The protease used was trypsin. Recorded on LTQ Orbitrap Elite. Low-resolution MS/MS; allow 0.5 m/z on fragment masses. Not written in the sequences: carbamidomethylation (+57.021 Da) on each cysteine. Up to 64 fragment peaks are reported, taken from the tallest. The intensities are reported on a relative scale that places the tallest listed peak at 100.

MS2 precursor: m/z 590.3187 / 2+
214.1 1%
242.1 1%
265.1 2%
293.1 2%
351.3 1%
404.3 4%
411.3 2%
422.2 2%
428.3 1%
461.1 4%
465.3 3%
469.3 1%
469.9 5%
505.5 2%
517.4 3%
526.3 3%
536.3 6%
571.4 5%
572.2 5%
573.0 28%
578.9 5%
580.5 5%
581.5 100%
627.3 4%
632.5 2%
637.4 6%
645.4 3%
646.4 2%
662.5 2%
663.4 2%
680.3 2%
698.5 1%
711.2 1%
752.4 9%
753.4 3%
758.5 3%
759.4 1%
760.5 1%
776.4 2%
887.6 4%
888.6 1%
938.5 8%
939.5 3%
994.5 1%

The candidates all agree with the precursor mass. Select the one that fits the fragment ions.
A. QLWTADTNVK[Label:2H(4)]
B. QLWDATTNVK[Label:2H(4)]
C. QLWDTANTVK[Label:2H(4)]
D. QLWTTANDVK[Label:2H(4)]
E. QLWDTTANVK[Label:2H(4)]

The answer is C, QLWDTANTVK[Label:2H(4)].

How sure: almost certain, 99%
Annotation: 351.3 [y3]; 411.3 [b3-NH3]; 465.3 [y4]; 469.9 [y8 2+]; 517.4 [y9-H2O 2+]; 526.3 [b4-NH3]; 536.3 [y5]; 581.5 [parent-H2O 2+]; 627.3 [b5-NH3]; 637.4 [y6]; 752.4 [y7]; 753.4 [y7 13C]; 938.5 [y8]; 939.5 [y8 13C]